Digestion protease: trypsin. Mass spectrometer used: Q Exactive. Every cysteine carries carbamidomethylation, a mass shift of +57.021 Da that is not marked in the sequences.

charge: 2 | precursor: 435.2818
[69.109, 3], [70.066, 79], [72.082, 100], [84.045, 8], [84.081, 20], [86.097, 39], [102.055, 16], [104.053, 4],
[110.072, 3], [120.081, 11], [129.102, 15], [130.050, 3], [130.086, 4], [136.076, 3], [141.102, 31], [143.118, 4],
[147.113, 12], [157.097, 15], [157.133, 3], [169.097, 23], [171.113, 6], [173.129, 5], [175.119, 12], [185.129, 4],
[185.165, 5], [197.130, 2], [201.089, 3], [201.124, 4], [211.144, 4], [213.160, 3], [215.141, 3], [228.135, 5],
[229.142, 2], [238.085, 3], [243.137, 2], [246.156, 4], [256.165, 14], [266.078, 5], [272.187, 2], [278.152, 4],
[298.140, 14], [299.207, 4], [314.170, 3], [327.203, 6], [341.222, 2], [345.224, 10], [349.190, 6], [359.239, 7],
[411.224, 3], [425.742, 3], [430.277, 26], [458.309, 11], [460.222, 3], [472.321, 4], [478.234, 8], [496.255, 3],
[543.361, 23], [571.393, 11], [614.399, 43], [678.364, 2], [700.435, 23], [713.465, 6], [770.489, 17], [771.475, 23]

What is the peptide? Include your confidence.
VGVAIALAR - 0.99

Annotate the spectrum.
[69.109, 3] [unassigned], [70.066, 79] [unassigned], [72.082, 100] [V immonium], [84.045, 8] [unassigned], [84.081, 20] [unassigned], [86.097, 39] [L/I immonium], [102.055, 16] [unassigned], [104.053, 4] [unassigned],
[110.072, 3] [unassigned], [120.081, 11] [unassigned], [129.102, 15] [a2], [130.050, 3] [unassigned], [130.086, 4] [unassigned], [136.076, 3] [unassigned], [141.102, 31] [unassigned], [143.118, 4] [internal-VA-CO],
[147.113, 12] [unassigned], [157.097, 15] [b2], [157.133, 3] [internal-AI-CO], [169.097, 23] [unassigned], [171.113, 6] [internal-VA], [173.129, 5] [unassigned], [175.119, 12] [y1], [185.129, 4] [internal-AI],
[185.165, 5] [unassigned], [197.130, 2] [unassigned], [201.089, 3] [unassigned], [201.124, 4] [unassigned], [211.144, 4] [unassigned], [213.160, 3] [unassigned], [215.141, 3] [unassigned], [228.135, 5] [internal-GVA],
[229.142, 2] [unassigned], [238.085, 3] [unassigned], [243.137, 2] [unassigned], [246.156, 4] [y2], [256.165, 14] [b3], [266.078, 5] [unassigned], [272.187, 2] [y5(2+)], [278.152, 4] [unassigned],
[298.140, 14] [unassigned], [299.207, 4] [a4], [314.170, 3] [unassigned], [327.203, 6] [b4], [341.222, 2] [unassigned], [345.224, 10] [unassigned], [349.190, 6] [unassigned], [359.239, 7] [y3],
[411.224, 3] [unassigned], [425.742, 3] [unassigned], [430.277, 26] [y4], [458.309, 11] [unassigned], [460.222, 3] [unassigned], [472.321, 4] [unassigned], [478.234, 8] [unassigned], [496.255, 3] [unassigned],
[543.361, 23] [y5], [571.393, 11] [unassigned], [614.399, 43] [y6], [678.364, 2] [unassigned], [700.435, 23] [unassigned], [713.465, 6] [y7], [770.489, 17] [y8], [771.475, 23] [unassigned]

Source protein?
ABC transporter ATP-binding protein (LMG27198_03390, A0A9W6GQR4, Methylocystis echinoides), residues 142 to 150; number of other genes with the same peptide: 2.

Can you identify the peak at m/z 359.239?
At m/z 359.239 the ion is y3, which denotes the last 3 residues (LAR), charge 1+.

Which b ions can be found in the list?
b2, b3 and b4.